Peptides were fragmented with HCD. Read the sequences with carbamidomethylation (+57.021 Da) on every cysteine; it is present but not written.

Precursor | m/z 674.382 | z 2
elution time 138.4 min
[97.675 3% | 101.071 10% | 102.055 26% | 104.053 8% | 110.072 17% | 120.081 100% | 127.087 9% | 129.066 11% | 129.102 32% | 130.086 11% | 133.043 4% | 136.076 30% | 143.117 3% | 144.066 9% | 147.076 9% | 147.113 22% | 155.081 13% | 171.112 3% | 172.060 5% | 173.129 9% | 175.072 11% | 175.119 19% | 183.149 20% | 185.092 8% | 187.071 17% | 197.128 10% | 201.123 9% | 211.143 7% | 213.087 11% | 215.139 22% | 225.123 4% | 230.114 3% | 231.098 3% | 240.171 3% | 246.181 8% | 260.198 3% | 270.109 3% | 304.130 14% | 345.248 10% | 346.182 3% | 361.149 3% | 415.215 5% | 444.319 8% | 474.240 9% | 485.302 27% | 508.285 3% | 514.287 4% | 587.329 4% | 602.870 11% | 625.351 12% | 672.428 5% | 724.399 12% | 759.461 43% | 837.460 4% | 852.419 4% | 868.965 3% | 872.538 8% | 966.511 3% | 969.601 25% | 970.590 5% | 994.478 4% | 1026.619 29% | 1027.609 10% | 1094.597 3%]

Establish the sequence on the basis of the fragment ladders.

With m/z 674.382 and charge 2+, the precursor has a neutral mass of 1346.749 Da.

y series read C-terminus first; origin at water plus a proton (19.018):
y1 147.113: +128.095 = K
y2 246.181: +99.068 = V
y3 345.248: +99.067 = V
y4 444.319: +99.071 = V
y6 672.428: +228.109 = a gap that could be D + L/I, or E + V, or M + P
y7 759.461: +87.033 = S
y8 872.538: +113.077 = L/I
y9 969.601: +97.063 = P
y10 1026.619: +57.018 = G
Taking the last y ion from MH+ leaves 321.14 = a stretch of undetermined residues

What the steps support is <gap 321.14>GPLS<gap 228.109>VVVK; they leave the rest open. I and L are not distinguished.

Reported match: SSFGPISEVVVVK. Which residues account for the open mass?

321.14: SSF, 321.132 by calculation
228.109: EV, 228.111 by calculation
Whole peptide: calculated 1346.745 Da, measured 1346.749.

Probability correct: 99%
Assigned peaks:
  147.113 y1+
  246.181 y2+
  345.248 y3+
  444.319 y4+
  672.428 y6+
  759.461 y7+
  872.538 y8+
  969.601 y9+
  485.302 y9++
  1026.619 y10+
  175.072 b2+
  129.102 y1-H2O+
  130.086 y1-NH3+
  304.130 b3-H2O+
  361.149 b4-H2O+
  147.076 a2+
  127.087 internal GP-CO
  155.081 internal GP
  173.129 internal IS-CO
  183.149 internal PI-CO
  201.123 internal IS
  211.143 internal PI
  415.215 internal SEVV
  102.055 Imm-E
  120.081 Imm-F